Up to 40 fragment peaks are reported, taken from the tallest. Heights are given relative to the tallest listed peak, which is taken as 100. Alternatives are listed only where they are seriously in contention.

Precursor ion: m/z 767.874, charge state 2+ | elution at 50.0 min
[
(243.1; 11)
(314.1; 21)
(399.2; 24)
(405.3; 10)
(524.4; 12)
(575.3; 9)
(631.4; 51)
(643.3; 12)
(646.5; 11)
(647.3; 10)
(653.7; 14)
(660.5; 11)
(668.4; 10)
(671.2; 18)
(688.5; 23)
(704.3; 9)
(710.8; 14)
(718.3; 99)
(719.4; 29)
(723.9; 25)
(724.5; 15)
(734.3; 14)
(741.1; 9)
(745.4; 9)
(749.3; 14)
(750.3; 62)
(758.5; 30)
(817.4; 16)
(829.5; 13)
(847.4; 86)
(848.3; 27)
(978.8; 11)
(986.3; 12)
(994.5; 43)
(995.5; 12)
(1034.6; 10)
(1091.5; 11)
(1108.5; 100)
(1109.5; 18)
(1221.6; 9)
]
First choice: IEAINFESPEETR [very strong, 99%]
Modified residues: none
Chemical formula: C66H103N17O25
Monoisotopic mass: 1533.7311 Da
Intensity explained: 64%
Assignments: 405.3 is y3 | 631.4 is y5 | 718.3 is y6 | 847.4 is y7 | 994.5 is y8 | 1108.5 is y9 | 1221.6 is y10 | 243.1 is b2 | 314.1 is b3 | 688.5 is b6 | 817.4 is b7 | 1091.5 is y9-NH3 | 524.4 is b5-NH3 | 399.2 is a4 | 719.4 is y6 isotope | 848.3 is y7 isotope | 995.5 is y8 isotope | 1109.5 is y9 isotope

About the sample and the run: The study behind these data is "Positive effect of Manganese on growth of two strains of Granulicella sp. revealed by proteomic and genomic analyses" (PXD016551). Species of origin: Granulicella sp. The sample: strain: 5B5; genome: CP046444; material: cells (cytosolic protein extract); time: day 4 of growth; medium: PSYL5 medium. Proteins were subjected to digestion with trypsin. Spectra from LTQ Orbitrap Velos, fragmentation method CID. Fragment m/z values are accurate only to about 0.5.